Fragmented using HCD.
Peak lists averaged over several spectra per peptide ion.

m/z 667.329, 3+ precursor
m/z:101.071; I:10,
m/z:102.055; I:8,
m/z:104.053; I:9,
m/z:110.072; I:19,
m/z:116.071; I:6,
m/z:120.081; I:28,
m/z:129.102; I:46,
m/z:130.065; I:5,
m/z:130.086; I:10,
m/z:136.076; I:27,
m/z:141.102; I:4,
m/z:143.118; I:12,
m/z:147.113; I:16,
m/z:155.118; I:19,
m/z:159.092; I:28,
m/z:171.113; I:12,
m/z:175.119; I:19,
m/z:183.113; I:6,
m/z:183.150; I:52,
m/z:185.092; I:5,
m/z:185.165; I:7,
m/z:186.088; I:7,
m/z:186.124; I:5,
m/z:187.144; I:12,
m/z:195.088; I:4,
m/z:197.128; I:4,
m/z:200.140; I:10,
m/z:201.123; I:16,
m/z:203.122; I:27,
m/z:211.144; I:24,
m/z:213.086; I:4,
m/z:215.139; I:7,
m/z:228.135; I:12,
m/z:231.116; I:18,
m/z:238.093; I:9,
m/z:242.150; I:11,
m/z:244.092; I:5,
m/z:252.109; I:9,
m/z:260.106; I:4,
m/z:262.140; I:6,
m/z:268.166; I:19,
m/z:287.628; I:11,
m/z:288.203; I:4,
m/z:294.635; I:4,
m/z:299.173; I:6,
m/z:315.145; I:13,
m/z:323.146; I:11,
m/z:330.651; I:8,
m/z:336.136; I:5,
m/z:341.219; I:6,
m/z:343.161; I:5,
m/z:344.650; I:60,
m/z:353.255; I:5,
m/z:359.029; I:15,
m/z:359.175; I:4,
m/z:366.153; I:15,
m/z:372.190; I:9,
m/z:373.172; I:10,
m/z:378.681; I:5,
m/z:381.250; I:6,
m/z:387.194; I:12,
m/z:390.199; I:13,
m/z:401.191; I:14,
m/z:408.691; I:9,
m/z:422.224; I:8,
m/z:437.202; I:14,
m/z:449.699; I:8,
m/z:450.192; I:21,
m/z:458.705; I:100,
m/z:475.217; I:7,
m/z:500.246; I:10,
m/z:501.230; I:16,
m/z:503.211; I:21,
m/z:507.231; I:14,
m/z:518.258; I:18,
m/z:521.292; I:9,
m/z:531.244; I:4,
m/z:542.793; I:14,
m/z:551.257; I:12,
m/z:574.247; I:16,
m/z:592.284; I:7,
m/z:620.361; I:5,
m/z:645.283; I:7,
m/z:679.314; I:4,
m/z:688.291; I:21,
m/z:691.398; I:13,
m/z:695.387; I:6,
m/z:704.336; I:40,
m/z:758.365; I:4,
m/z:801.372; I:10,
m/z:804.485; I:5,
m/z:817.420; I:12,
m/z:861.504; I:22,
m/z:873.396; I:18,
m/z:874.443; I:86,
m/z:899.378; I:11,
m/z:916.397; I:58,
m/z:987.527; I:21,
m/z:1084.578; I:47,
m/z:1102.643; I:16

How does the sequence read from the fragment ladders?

The precursor ion at m/z 667.329 carries charge 3+, so its neutral mass is 1998.965 Da.

Here is the y series, read from the C-terminus and starting from water plus a proton (19.018):
y1 147.113: +128.095 = K
y2 262.140: +115.027 = D
y3 390.199: +128.059 = Q
y4 518.258: +128.059 = Q
y5 704.336: +186.078 = W
y6 817.420: +113.084 = L/I
y7 874.443: +57.023 = G
y8 987.527: +113.084 = L/I
y9 1084.578: +97.051 = P
From: last y ion; to: whole peptide (MH+); difference: 915.39 = a gap, left open

b ladder (N-terminus first), start = proton (1.007):
b? 238.093: +237.086 = a gap, left open
b? 366.153: +128.060 = Q
b? 503.211: +137.058 = H
b? 574.247: +71.036 = A
b? 688.291: +114.044 = N
b? 801.372: +113.081 = L/I
b? 916.397: +115.025 = D

Reading, N- to C-terminus: <237.086>QHANLDPLGLWQQDK (unresolved stretches are given as masses). Any L could be I.

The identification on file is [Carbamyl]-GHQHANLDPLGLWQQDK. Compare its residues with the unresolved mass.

The gap of 237.086 is [Carbamyl]-GH, calculated 237.086.
Total: 1998.966 Da calculated, 1998.965 Da from the precursor.

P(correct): 0.99
What each peak is:
imm Q 101.071
imm H 110.072
y1-H2O 129.102
y1-NH3 130.086
int LG-CO 143.118
y1 147.113
imm W 159.092
int LG 171.113
int PL-CO 183.150
int DP-CO 185.092
int AN 186.088
int NL-CO 200.140
int PL 211.144
int DP 213.086
int NL 228.135
b2 238.093
int QD 244.092
b4++ 252.109
y2 262.140
int PLG 268.166
b5++ 287.628
int ANL 299.173
int WQ 315.145
int HAN 323.146
b6-NH3++ 336.136
int NLD 343.161
b6++ 344.650
b3 366.153
y3-H2O 372.190
y3-NH3 373.172
int PLGL 381.250
y3 390.199
b7++ 401.191
b8-H2O++ 449.699
b8-NH3++ 450.192
b8++ 458.705
a4 475.217
y4-H2O 500.246
y4-NH3 501.230
b4 503.211
b9++ 507.231
y4 518.258
y9++ 542.793
b5 574.247
b11++ 592.284
b6 688.291
int PLGLWQ 695.387
y5 704.336
b7 801.372
y6 817.420
y7 874.443
b8-NH3 899.378
b8 916.397
y8 987.527
y9 1084.578